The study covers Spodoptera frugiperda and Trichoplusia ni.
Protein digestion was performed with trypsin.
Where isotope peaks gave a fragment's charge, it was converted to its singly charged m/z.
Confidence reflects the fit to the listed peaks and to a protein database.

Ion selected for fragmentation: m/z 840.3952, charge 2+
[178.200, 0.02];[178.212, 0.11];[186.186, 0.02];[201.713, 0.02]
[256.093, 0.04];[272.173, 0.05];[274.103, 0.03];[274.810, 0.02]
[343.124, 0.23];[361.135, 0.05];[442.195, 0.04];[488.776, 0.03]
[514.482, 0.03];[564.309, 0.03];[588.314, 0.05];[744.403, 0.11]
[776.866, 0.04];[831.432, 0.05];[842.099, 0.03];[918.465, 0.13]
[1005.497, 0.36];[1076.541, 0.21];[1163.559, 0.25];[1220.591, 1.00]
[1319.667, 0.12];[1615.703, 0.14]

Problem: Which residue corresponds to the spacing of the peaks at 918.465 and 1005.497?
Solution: The gap equals 87.032 and corresponds to serine (S), which has a residue mass of 87.032.

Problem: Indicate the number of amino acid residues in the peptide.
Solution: The peptide has 19 residues.

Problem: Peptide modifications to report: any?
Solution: No reportable modification.

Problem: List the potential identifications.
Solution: DSASVGSASSSGVSSAAPR (99%)

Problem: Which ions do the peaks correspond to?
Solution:
272.173,y2
588.314,y6
744.403,y8
831.432,y9
918.465,y10
1005.497,y11
1076.541,y12
1163.559,y13
1220.591,y14
1319.667,y15
274.103,b3
361.135,b4
256.093,b3-H2O
343.124,b4-H2O
442.195,b5-H2O